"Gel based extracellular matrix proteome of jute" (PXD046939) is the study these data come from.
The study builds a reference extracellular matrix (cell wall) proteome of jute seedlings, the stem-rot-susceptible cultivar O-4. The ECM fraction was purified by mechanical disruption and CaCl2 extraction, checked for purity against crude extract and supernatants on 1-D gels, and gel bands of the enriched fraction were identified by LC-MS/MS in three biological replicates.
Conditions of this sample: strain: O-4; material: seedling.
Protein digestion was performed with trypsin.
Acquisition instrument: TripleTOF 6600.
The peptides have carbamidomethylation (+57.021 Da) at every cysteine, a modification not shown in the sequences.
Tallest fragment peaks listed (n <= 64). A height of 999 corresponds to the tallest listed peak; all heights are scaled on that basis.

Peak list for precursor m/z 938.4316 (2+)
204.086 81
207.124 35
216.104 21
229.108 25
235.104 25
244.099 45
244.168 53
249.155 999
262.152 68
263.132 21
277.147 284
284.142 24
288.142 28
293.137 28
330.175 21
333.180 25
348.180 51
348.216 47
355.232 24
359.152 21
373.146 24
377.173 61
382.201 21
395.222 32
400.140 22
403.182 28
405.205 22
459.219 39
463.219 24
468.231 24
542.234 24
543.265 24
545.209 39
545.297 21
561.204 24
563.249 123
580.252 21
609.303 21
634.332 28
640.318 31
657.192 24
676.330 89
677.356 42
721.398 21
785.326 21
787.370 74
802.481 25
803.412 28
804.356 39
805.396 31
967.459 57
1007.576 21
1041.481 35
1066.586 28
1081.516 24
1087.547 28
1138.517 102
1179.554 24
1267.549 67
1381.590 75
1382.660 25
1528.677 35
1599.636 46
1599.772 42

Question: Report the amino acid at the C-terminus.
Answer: Lysine [K].

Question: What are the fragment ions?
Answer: y(3) +DDK 377.173, y(4) +W 563.249, y(5) +L 676.330, y(7) +YQ 967.459, y(8) +N 1081.516, y(9) +G 1138.517, y(10) +E 1267.549, y(11) +N 1381.590, y(12) +F 1528.677, b(2) +IY 277.147, b(3) +A 348.180, b(5) +FN 609.303, y(3)-18 359.152, y(6)-17 787.370, b(3)-18 330.175, a(2) 249.155, int YA 235.104, int QLWD 543.265

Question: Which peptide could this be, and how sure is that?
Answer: IYAFNEGNYQLWDDK
Certainty: 99%

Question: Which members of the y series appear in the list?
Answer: y3, y4, y5, y7, y8, y9, y10, y11 and y12.

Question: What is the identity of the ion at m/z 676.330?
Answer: The signal at m/z 676.330 corresponds to y(5), namely the last 5 residues (LWDDK), charge 1+.

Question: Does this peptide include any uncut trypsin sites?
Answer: None present.

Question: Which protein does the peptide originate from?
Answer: fructose-bisphosphatase (COLO4_14651, A0A1R3JRM5), residues 274 to 288.